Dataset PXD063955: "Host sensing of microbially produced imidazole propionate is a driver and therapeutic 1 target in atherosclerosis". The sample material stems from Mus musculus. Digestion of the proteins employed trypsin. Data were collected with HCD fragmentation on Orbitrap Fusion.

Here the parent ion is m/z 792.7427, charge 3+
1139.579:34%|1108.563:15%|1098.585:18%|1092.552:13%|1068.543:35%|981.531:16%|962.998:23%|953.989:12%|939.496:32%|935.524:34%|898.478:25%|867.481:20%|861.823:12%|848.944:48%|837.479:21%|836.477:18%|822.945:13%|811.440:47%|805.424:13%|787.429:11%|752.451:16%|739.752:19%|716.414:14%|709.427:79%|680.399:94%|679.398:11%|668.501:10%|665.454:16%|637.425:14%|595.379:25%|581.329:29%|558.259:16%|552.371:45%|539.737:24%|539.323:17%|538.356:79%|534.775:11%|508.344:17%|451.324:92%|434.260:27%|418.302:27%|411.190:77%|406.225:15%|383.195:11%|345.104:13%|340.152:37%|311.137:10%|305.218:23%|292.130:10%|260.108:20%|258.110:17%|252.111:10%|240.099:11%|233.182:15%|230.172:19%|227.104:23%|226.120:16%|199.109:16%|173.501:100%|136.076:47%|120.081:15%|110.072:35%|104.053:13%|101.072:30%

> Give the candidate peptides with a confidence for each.
[+304.2071]-EFVMQEAQQNDDVSK[+304.2071] - high

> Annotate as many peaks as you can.
y1 at 451.324 | y2 at 538.356 | y3 at 637.425 | y4 at 752.451 | y5 at 867.481 | y6 at 981.531 | b1 at 434.260 | b2 at 581.329 | b3 at 680.399 | b4 at 811.440 | b5 at 939.496 | b6 at 1068.543 | b7 at 1139.579 | y7-NH3 at 1092.552 | internal-NDD at 345.104 | immonium Q at 101.072 | immonium M at 104.053 | immonium F at 120.081 | cleaved tag at 305.218

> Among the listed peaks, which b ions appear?
b1, b2, b3, b4, b5, b6 and b7.

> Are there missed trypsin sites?
Zero.

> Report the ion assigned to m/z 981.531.
m/z 981.531 represents y6, namely the last 6 residues (NDDVSK), charge 1+.

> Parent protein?
SMEK homolog 1 (Ppp4r3a, E9Q481), residues 398 to 412.